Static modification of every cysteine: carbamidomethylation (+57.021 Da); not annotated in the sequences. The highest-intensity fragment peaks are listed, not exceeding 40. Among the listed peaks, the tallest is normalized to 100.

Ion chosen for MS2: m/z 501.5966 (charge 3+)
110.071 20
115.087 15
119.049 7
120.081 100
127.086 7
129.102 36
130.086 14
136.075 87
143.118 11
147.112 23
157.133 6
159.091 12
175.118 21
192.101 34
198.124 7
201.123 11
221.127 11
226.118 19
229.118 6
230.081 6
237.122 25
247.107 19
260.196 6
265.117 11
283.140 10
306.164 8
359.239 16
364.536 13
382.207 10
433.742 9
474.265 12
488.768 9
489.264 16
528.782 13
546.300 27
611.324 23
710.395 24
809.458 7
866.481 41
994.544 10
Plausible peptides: {"YTFPQGVVHDLAR": "99%"}
Mods: none
Theoretical neutral mass: 1501.7678 Da
Mass error: +0.1 ppm
Matched intensity: 74%
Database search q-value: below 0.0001
Protein match: Uncharacterized protein (PTTT1_LOCUS3872, A0A8J9X0I1)
Residues: 224-236
Neutral mass: 1501.768 Da
Interpreted peaks: 175.118 [y1], 359.239 [y3], 474.265 [y4], 611.324 [y5], 306.164 [y5++], 710.395 [y6], 809.458 [y7], 866.481 [y8], 433.742 [y8++], 994.544 [y9], 546.300 [y10++], 364.536 [y10+++], 265.117 [b2], 488.768 [y9-H2O++], 489.264 [y9-NH3++], 247.107 [b2-H2O], 237.122 [a2], 198.124 [internal-PQ-CO], 201.123 [internal-DL-CO], 226.118 [internal-PQ], 229.118 [internal-DL], 283.140 [internal-PQG], 382.207 [internal-PQGV], 110.071 [immonium H], 120.081 [immonium F], 136.075 [immonium Y]

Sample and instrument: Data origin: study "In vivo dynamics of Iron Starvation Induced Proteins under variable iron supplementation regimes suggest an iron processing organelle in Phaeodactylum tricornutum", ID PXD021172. The sample was taken from Phaeodactylum tricornutum. Sample conditions: material: cells. Proteins were proteolysed with trypsin. The mass spectrometer was Q Exactive Plus.